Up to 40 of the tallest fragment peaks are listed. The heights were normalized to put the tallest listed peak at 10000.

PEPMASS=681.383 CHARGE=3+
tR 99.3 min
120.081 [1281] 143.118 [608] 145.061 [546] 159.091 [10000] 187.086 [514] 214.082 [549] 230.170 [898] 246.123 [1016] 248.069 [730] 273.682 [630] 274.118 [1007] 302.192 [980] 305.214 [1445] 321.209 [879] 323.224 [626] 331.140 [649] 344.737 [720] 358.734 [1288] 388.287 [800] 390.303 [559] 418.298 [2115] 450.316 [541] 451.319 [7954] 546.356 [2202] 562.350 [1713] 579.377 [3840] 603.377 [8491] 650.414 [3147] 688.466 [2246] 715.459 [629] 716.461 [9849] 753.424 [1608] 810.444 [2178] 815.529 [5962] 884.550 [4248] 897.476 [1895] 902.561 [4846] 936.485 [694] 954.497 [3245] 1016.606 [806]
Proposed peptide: (+304.21)-LQGIVSWGSGCAQK(+304.21) (high, 99%)
Modifications: a TMTpro tag on the N-terminus and a TMTpro tag on K14 | Calculated mass: 2041.1276 Da | Taxon: Bos taurus
Peak assignments: 451.319 -> y1+, 579.377 -> y2+, 650.414 -> y3+, 753.424 -> y4+, 810.444 -> y5+, 897.476 -> y6+, 954.497 -> y7+, 418.298 -> b1+, 546.356 -> b2+, 603.377 -> b3+, 716.461 -> b4+, 815.529 -> b5+, 902.561 -> b6+, 562.350 -> y2-NH3+, 936.485 -> y7-H2O+, 884.550 -> b6-H2O+, 390.303 -> a1+, 688.466 -> a4+, 145.061 -> int. GS, 246.123 -> int. SW-CO, 248.069 -> int. SGC, 274.118 -> int. SW, 331.140 -> int. SWG, 159.091 -> W immonium, 305.214 -> tag ion

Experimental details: Organism of origin: Homo sapiens. Cleavage enzyme: trypsin. Fragmentation by HCD; spectra measured on Orbitrap Exploris 480.